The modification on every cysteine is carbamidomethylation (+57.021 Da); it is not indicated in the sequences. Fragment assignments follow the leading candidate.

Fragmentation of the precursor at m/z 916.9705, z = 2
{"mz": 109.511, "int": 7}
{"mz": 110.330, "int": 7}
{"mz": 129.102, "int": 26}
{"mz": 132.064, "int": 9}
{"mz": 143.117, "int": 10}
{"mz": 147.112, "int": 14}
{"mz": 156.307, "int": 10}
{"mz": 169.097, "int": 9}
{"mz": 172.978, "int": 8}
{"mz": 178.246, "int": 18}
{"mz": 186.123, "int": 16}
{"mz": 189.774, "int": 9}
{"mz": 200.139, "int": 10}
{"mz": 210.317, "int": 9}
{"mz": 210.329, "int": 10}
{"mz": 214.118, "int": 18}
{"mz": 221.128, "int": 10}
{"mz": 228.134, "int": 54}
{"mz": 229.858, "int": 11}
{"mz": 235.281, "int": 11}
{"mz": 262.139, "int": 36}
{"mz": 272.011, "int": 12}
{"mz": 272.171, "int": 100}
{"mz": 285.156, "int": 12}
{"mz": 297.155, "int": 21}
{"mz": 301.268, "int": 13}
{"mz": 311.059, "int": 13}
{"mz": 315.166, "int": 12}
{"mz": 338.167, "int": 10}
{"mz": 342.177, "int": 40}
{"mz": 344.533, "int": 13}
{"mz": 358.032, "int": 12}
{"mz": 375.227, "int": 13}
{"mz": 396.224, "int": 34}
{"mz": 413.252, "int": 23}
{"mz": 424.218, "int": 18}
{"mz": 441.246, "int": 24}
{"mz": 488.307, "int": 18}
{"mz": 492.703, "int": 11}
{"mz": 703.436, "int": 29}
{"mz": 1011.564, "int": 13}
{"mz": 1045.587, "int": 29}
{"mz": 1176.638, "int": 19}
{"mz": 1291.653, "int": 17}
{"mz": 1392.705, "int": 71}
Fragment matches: y1 +K at 147.112 | y2 +D at 262.139 | y3 +L at 375.227 | y4 +L at 488.307 | y6 +SK at 703.436 | y9 +NLD at 1045.587 | y10 +M at 1176.638 | y11 +D at 1291.653 | y12 +T at 1392.705 | b3 +GGL at 228.134 | b4 +N at 342.177 | b5 +V at 441.246 | y1-H2O at 129.102 | b5-NH3 at 424.218 | a3 at 200.139 | a5 at 413.252 | internal NV-CO at 186.123 | internal NV at 214.118 | internal GLN at 285.156 | internal NVT-H2O at 297.155 | internal NVT at 315.166
Best match: GGLNVTDMNLDSKLLDK
Confidence: secure
PTMs: none; Chemical formula: C77H133N21O28S; Explained intensity: 59%; Cleavages seen: 11 of 16; From protein: Uncharacterized protein (CTM62_04450, A0A2D3M3Q3); Residues: 31-47; Order taken from the database: G1-L3, N9-D11, S12-K13

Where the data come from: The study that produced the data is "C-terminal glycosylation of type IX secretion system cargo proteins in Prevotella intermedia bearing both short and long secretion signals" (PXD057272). Biological source: Prevotella intermedia ATCC 25611 = DSM 20706. The digesting enzyme was trypsin. Measurements were performed with Orbitrap Fusion Lumos as the instrument.